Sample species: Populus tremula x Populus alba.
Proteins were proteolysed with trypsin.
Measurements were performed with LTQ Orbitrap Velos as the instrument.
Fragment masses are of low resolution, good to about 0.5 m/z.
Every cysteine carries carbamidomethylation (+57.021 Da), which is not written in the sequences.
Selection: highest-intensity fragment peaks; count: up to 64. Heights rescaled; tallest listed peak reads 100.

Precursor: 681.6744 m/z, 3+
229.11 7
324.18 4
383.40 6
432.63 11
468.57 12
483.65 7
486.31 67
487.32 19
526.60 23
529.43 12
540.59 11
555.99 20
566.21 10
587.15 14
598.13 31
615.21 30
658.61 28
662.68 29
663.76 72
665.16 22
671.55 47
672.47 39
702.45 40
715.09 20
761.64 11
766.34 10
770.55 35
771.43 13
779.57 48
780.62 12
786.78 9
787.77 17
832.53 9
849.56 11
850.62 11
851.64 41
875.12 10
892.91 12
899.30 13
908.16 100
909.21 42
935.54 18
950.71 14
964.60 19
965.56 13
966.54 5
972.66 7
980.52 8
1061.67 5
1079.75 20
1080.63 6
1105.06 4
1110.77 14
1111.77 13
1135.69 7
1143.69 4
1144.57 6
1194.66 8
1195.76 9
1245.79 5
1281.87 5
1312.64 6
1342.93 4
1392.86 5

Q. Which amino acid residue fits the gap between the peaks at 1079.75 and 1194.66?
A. The match is aspartate (D): gap 114.91, residue mass 115.03.

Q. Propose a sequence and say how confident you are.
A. {"VEIESLHDGVDFSEPLTR": "99%"}

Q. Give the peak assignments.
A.
  229.11 b2
  324.18 b3-H2O
  486.31 y4
  487.32 y4 M+1
  540.59 b10++
  598.13 b11++
  615.21 y5
  662.68 b12-H2O++
  671.55 b12++ or b6
  702.45 y6
  715.09 b13++
  770.55 b14-H2O++
  779.57 b14++
  786.78 y14++
  832.53 y7-NH3
  849.56 y7
  851.64 y15++
  908.16 y16++
  964.60 y8
  965.56 y8 M+1
  972.66 y17++
  980.52 b9
  1061.67 b10-H2O
  1079.75 b10
  1080.63 b10 M+1
  1194.66 b11

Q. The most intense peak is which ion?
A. That peak, m/z 908.16, is y16++: the last 16 residues (IESLHDGVDFSEPLTR), charge 2+.

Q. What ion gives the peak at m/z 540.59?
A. The ion at m/z 540.59 is b10++, corresponding to the first 10 residues (VEIESLHDGV), charge 2+.

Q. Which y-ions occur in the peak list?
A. y4, y5, y6, y7, y8, y14, y15, y16 and y17.

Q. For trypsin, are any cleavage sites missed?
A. Zero missed sites.